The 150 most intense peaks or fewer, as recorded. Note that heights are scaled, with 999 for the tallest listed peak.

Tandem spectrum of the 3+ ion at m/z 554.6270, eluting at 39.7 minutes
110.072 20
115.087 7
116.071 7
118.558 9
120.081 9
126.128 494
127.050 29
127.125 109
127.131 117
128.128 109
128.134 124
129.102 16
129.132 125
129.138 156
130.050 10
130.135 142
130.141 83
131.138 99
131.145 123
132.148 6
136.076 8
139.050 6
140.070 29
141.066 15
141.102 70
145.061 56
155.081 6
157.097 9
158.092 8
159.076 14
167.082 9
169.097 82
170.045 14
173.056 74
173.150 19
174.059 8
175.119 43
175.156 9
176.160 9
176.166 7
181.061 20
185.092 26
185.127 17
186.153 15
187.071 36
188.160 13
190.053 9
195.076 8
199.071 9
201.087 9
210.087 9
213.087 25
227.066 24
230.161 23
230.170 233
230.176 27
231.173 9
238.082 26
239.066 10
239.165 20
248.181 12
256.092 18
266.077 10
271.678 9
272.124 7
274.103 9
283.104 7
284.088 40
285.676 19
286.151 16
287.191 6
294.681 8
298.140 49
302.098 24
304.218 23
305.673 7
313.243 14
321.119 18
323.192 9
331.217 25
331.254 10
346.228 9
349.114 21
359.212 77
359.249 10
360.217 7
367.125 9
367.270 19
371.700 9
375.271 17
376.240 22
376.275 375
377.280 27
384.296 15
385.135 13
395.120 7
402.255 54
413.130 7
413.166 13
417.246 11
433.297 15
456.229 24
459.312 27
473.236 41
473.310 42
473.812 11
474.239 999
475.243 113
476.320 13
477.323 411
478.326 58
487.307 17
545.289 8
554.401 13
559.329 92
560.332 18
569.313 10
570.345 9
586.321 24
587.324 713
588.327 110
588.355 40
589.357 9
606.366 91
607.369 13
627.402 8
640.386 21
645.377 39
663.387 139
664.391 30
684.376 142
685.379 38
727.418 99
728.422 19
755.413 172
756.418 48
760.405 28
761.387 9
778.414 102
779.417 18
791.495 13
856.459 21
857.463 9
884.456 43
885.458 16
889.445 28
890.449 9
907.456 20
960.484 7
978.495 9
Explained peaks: 376.275: y1 +K(+229.16); 477.323: y2 +T; 239.165: y2 2+; 606.366: y3 +E; 663.387: y4 +G; 778.414: y5 +N(+0.98); 907.456: y6 +E; 978.495: y7 +A; 359.212: b1 +(+229.16)-E; 474.239: b2 +D; 587.324: b3 +L; 684.376: b4 +P; 755.413: b5 +A; 884.456: b6 +E; 359.249: y1-NH3; 459.312: y2-H2O; 230.161: y2-H2O 2+; 588.355: y3-H2O; 294.681: y3-H2O 2+; 645.377: y4-H2O; 323.192: y4-H2O 2+; 760.405: y5-H2O; 761.387: y5-NH3; 889.445: y6-H2O; 960.484: y7-H2O; 456.229: b2-H2O; 569.313: b3-H2O; 331.217: a1; 559.329: a3; 727.418: a5; 856.459: a6; 141.102: internal PA-CO; 145.061: internal N(+0.98)G-CO; 159.076: internal GE-CO; 169.097: internal PA; 173.056: internal N(+0.98)G; 187.071: internal GE; 201.087: internal AE; 284.088: internal EN(+0.98)G-H2O; 298.140: internal PAE; 302.098: internal EN(+0.98)G; 413.166: internal PAEN(+0.98); 230.170: whole tag; 126.128: reporter ion; 127.125: reporter ion; 127.131: reporter ion; 128.128: reporter ion; 128.134: reporter ion; 129.132: reporter ion; 129.138: reporter ion; 130.135: reporter ion; 130.141: reporter ion; 131.138: reporter ion; 131.145: reporter ion; 132.148: reporter ion 13C; 174.059: internal N(+0.98)G 13C; 231.173: whole tag 13C; 360.217: b1 13C; 377.280: y1 13C; 475.243: b2 13C; 478.326: y2 13C; 560.332: a3 13C; 588.327: b3 13C; 589.357: y3-H2O 13C; 607.369: y3 13C; 664.391: y4 13C; 685.379: b4 13C; 728.422: a5 13C; 756.418: b5 13C; 779.417: y5 13C; 857.463: a6 13C; 885.458: b6 13C; 890.449: y6-H2O 13C
Sequence: (+229.16)-EDLPAEN(+0.98)GETK(+229.16)
Confidence: firm
Modified residues: a TMT 6/10/11-plex tag on the N-terminus, deamidation on N7 and a TMT 6/10/11-plex tag on K11 | Chemical formula: C65[13C]8H118N14[15N]2O27 | Explained intensity: 85% | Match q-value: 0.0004 | Order not fixed by the main ion series: none

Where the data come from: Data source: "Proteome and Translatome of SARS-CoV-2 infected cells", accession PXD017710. Source species: Homo sapiens. Conditions of this sample: run type: fraction series; material: cells; fraction: 1. The proteins had been digested by trypsin. Setup: Q Exactive HF, HCD.